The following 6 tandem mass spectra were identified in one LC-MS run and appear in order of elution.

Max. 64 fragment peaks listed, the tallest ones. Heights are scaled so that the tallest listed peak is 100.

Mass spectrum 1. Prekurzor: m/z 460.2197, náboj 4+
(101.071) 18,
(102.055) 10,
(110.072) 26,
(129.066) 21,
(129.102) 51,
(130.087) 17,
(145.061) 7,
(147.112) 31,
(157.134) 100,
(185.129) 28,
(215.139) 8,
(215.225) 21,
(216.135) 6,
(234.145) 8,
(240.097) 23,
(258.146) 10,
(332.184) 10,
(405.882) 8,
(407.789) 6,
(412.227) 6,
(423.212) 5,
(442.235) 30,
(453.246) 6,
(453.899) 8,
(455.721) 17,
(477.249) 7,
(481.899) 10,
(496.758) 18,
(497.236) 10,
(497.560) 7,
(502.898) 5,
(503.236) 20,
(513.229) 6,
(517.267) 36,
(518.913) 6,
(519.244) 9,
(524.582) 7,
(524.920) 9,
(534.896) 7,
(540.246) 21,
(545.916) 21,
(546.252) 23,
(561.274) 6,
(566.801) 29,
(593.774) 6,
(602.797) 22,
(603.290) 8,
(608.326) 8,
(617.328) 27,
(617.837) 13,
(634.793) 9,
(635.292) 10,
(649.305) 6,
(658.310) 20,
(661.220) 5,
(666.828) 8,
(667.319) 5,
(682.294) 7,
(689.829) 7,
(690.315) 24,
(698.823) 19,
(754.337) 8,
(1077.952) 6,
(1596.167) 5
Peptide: ALEQQM(ox)ESHREAHQK
Chance of being right: 99%
Formula: C74H120N26O27S
Share of listed intensity explained: 51%
Bond coverage: 8 of 14
Fragment assignments:
- 147.112: y1
- 412.227: y3
- 453.246: y7++
- 496.758: y8++
- 561.274: y9++
- 634.793: y10++
- 698.823: y11++
- 185.129: b2
- 442.235: b4
- 129.102: y1-H2O
- 130.087: y1-NH3
- 258.146: y2-NH3
- 602.797: y10-CH4SO++
- 666.828: y11-CH4SO++
- 689.829: y11-H2O++
- 690.315: y11-NH3++
- 754.337: y12-NH3++
- 157.134: a2
- 455.721: prec-H2O++++
- 423.212: internal HRE
- 101.071: imm. Q
- 102.055: imm. E
- 110.072: imm. H
- 635.292: y10++ 13C

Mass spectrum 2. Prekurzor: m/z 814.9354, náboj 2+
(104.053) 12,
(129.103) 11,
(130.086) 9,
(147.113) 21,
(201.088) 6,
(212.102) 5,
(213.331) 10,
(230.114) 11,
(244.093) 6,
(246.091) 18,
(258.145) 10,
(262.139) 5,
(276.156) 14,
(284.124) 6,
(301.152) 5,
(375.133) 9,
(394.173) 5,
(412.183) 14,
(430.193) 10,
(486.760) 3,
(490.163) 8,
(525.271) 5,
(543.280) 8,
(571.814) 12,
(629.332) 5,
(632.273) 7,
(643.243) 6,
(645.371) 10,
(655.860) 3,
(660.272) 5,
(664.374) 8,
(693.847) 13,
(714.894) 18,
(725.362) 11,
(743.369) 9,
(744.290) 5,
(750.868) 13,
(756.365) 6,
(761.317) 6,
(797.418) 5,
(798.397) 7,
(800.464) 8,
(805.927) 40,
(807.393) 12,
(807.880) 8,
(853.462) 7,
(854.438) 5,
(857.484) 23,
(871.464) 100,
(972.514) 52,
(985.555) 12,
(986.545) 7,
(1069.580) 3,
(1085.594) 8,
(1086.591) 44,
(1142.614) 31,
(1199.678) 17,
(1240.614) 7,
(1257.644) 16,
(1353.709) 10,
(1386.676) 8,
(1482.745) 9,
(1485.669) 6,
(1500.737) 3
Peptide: EATQITQGPRSAIEK
Chance of being right: 99%
Formula: C68H117N21O25
Share of listed intensity explained: 39%
Bond coverage: 9 of 14
Protein match: Neural cell adhesion molecule L1 (L1cam, P11627)
Residues: 515-529
Species: Mus musculus
Fragment assignments:
- 147.113: y1
- 276.156: y2
- 800.464: y7
- 857.484: y8
- 985.555: y9
- 1086.591: y10
- 1199.678: y11
- 664.374: y12++
- 714.894: y13++
- 201.088: b2
- 430.193: b4
- 543.280: b5
- 1353.709: b13
- 1482.745: b14
- 129.103: y1-H2O
- 130.086: y1-NH3
- 258.145: y2-H2O
- 655.860: y12-NH3++
- 284.124: b3-H2O
- 412.183: b4-H2O
- 525.271: b5-H2O
- 805.927: prec-H2O++
- 301.152: internal ATQ

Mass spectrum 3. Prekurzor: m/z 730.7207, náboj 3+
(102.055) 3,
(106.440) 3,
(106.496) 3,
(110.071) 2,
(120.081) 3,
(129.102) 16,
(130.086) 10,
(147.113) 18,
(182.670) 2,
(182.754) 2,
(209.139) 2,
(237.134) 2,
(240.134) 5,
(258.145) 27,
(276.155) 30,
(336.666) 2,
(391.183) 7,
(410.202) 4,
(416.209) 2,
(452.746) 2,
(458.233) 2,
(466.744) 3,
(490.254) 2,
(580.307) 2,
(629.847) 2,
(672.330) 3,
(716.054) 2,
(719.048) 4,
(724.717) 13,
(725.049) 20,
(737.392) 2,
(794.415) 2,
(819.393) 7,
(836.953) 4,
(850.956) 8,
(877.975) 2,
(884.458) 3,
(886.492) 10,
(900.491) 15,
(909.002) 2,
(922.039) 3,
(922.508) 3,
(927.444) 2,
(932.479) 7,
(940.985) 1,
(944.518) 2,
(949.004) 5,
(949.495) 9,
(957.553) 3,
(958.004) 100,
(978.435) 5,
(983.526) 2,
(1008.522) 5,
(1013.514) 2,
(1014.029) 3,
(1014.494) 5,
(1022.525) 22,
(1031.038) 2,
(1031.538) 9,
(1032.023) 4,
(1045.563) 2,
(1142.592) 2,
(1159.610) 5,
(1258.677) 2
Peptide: QMRQGAFLVNTARGGLVDEK
Chance of being right: 99%
Formula: C93H156N30O29S
Share of listed intensity explained: 81%
Bond coverage: 13 of 19
Protein match: C-terminal-binding protein 1 (Ctbp1, O88712)
Residues: 254-273
Species: Mus musculus
Fragment assignments:
- 147.113: y1
- 276.155: y2
- 391.183: y3
- 490.254: y4
- 944.518: y9
- 1045.563: y10
- 1159.610: y11
- 580.307: y11++
- 1258.677: y12
- 629.847: y12++
- 416.209: b3
- 672.330: b6
- 336.666: b6++
- 819.393: b7
- 410.202: b7++
- 932.479: b8
- 466.744: b8++
- 1031.538: b9
- 737.392: b13++
- 794.415: b15++
- 850.956: b16++
- 900.491: b17++
- 958.004: b18++
- 1022.525: b19++
- 129.102: y1-H2O
- 130.086: y1-NH3
- 258.145: y2-H2O
- 1142.592: y11-NH3
- 458.233: b8-NH3++
- 949.004: b18-H2O++
- 949.495: b18-NH3++
- 1013.514: b19-H2O++
- 724.717: prec-H2O+++
- 725.049: prec-NH3+++
- 102.055: imm. E
- 120.081: imm. F

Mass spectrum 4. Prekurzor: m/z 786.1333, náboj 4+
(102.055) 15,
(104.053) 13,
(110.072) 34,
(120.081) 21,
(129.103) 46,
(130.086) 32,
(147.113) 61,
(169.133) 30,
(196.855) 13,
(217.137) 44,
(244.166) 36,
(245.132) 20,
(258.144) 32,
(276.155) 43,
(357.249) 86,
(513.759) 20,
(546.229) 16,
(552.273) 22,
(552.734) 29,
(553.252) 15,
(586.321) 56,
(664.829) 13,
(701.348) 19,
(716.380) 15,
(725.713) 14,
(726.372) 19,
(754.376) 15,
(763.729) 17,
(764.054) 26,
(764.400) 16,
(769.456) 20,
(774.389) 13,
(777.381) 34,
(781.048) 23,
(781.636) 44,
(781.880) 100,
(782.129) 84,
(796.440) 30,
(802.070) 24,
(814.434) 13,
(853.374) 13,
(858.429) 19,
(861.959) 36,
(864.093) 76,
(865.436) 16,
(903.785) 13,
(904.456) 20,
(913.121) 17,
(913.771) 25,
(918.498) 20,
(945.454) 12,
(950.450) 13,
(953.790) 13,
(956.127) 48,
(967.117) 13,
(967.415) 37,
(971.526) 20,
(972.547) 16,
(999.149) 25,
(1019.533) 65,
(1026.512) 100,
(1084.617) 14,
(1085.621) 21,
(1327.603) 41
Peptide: QRPQATAEQIRLAQMISDHNDADFEEK
Chance of being right: 90%
Formula: C131H209N41O47S
Share of listed intensity explained: 53%
Bond coverage: 11 of 26
Fragment assignments:
- 147.113: y1
- 276.155: y2
- 552.273: y4
- 853.374: y7
- 967.415: y8
- 552.734: y9++
- 796.440: b14++
- 861.959: b15++
- 918.498: b16++
- 1019.533: b18++
- 725.713: b19+++
- 763.729: b20+++
- 802.070: b21+++
- 864.093: b23+++
- 913.121: b24+++
- 956.127: b25+++
- 999.149: b26+++
- 129.103: y1-H2O
- 130.086: y1-NH3
- 258.144: y2-H2O
- 865.436: b8-NH3
- 781.636: prec-H2O++++
- 781.880: prec-NH3++++
- 102.055: imm. E
- 104.053: imm. M
- 110.072: imm. H
- 120.081: imm. F
- 782.129: prec-NH3++++ 13C
Probably mixed in: LMGDEPDLDPDINK, 2+, precursor 786.37. Ions: b2 245.132, b5 546.229, y5 586.321, y6 701.348, y7 814.434, y9 1026.512, y12 1327.603

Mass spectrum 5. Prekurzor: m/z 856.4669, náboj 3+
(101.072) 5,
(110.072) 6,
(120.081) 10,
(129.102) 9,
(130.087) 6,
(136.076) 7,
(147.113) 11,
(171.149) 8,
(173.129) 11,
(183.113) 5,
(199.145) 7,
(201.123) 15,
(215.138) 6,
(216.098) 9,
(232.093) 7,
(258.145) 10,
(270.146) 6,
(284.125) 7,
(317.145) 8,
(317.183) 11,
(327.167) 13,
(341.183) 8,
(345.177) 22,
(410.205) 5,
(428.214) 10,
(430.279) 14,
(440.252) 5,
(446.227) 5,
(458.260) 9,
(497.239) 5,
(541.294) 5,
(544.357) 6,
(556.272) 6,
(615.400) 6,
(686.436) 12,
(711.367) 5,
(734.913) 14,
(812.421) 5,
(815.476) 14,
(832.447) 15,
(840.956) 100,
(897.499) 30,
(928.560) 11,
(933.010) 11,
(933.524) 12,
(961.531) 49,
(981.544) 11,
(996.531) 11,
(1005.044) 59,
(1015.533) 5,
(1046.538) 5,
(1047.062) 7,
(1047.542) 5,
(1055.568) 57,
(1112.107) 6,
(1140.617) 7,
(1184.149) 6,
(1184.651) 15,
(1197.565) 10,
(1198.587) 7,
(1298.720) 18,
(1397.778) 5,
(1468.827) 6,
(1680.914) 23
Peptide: LSSGLTSGALPDAVNQQLEAAQRLK
Chance of being right: 99%
Formula: C109H187N33O38
Share of listed intensity explained: 82%
Bond coverage: 18 of 24
Protein match: Dystonin (Dst, Q91ZU6)
Residues: 4690-4714
Species: Mus musculus
Fragment assignments:
- 147.113: y1
- 544.357: y4
- 615.400: y5
- 686.436: y6
- 815.476: y7
- 928.560: y8
- 1298.720: y11
- 1397.778: y12
- 1468.827: y13
- 734.913: y13++
- 1680.914: y15
- 840.956: y15++
- 897.499: y16++
- 933.010: y17++
- 961.531: y18++
- 1005.044: y19++
- 1055.568: y20++
- 1112.107: y21++
- 1140.617: y22++
- 1184.149: y23++
- 201.123: b2
- 345.177: b4
- 458.260: b5
- 129.102: y1-H2O
- 130.087: y1-NH3
- 832.447: y15-NH3++
- 996.531: y19-NH3++
- 1047.062: y20-NH3++
- 183.113: b2-H2O
- 270.146: b3-H2O
- 327.167: b4-H2O
- 440.252: b5-H2O
- 541.294: b6-H2O
- 173.129: a2
- 317.183: a4
- 215.138: internal LT
- 216.098: internal SGA
- 232.093: internal SSG
- 258.145: internal SGL
- 284.125: internal PDA
- 317.145: internal TSGA
- 497.239: internal PDAVN
- 101.072: imm. Q
- 1184.651: y23++ 13C

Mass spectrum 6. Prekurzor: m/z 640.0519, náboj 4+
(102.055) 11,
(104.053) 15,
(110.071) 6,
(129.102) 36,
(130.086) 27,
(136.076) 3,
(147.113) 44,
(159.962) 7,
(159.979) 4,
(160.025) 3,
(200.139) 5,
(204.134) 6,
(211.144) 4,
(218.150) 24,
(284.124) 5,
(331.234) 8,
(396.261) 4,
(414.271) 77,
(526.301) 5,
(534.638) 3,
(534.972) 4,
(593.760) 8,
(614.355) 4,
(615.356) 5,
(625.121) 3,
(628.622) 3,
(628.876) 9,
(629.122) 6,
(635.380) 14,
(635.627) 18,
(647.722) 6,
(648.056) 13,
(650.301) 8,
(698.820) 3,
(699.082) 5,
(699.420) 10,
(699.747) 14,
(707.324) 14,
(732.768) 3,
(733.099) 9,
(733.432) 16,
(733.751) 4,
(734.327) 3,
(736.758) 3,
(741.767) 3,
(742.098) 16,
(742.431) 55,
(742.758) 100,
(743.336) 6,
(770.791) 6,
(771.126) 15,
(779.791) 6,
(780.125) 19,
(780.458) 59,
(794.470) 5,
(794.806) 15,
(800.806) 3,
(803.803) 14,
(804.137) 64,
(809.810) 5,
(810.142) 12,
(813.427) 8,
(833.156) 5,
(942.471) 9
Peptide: KPDRDDWESGLNAMECALHLEK
Chance of being right: 90%
Formula: C108H169N31O37S2
Share of listed intensity explained: 21%
Bond coverage: 7 of 21
Protein match: Ferritin heavy chain (Fth1, P09528)
Residues: 88-109
Species: Mus musculus
Fragment assignments:
- 147.113: y1
- 526.301: y4
- 813.427: y7
- 942.471: y8
- 593.760: b10++
- 650.301: b11++
- 707.324: b12++
- 129.102: y1-H2O
- 130.086: y1-NH3
- 734.327: b13-NH3++
- 102.055: imm. E
- 104.053: imm. M
- 110.071: imm. H

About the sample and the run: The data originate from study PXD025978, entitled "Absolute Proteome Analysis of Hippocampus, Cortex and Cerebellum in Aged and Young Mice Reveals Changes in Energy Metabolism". The sample comes from Mus musculus. Recorded for this sample: strain: C57BL/10J; extract: SDS lysate, MED FASP LysC and trypsin digest. Proteolytic enzyme: trypsin. Instrument: Q Exactive HF, HCD.